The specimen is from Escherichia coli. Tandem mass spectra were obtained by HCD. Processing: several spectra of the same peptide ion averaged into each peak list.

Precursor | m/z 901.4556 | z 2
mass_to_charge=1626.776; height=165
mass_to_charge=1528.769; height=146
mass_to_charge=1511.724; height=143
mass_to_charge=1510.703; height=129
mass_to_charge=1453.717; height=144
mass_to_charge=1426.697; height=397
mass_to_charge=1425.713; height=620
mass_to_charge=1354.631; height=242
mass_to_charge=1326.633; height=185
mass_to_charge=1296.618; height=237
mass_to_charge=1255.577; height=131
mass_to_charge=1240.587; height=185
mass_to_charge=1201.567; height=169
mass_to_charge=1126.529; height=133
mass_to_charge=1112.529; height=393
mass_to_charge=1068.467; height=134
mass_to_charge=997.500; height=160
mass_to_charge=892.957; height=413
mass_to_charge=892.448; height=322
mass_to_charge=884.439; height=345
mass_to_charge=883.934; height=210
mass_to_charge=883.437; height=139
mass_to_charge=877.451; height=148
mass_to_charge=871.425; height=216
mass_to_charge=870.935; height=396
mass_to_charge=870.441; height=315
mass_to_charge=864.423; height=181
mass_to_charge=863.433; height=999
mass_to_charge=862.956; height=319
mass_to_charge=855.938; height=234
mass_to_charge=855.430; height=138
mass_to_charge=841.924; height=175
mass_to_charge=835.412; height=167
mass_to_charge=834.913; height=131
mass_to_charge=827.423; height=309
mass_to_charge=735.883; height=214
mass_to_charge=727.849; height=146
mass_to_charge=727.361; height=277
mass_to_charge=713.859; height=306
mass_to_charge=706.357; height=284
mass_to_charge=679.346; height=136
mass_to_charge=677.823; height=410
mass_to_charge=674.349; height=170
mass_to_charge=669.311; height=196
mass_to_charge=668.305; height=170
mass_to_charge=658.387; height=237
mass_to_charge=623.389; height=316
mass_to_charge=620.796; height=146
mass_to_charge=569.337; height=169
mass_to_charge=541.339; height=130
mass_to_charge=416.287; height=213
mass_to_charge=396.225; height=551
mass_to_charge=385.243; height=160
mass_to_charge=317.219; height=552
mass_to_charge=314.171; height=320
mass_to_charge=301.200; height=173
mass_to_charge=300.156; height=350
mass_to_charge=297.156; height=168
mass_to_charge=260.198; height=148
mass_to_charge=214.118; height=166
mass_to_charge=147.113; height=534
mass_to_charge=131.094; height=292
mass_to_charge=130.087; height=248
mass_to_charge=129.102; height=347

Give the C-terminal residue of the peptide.
K = lysine.

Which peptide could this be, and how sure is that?
LADLRGQNEDQNV[Dioxidation]GIK [0.99]

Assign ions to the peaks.
147.113 (y1); 260.198 (y2); 317.219 (y3); 300.156 (b3); 569.337 (b5); 997.500 (b9); 1112.529 (b10); 1240.587 (b11); 620.796 (b11++); 1354.631 (b12); 677.823 (b12++); 129.102 (y1-H2O); 130.087 (y1-NH3); 669.311 (b12-NH3++); 541.339 (a5); 1326.633 (a12); 892.448 (parent-H2O++); 892.957 (parent-NH3++)

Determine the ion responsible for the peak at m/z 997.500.
The ion at m/z 997.500 is b9, corresponding to the first 9 residues (LADLRGQNE), charge 1+.

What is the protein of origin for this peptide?
Chaperonin GroEL (groEL, P0A6F5), residues 426 to 441.

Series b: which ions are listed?
b3, b5, b9, b10, b11 and b12.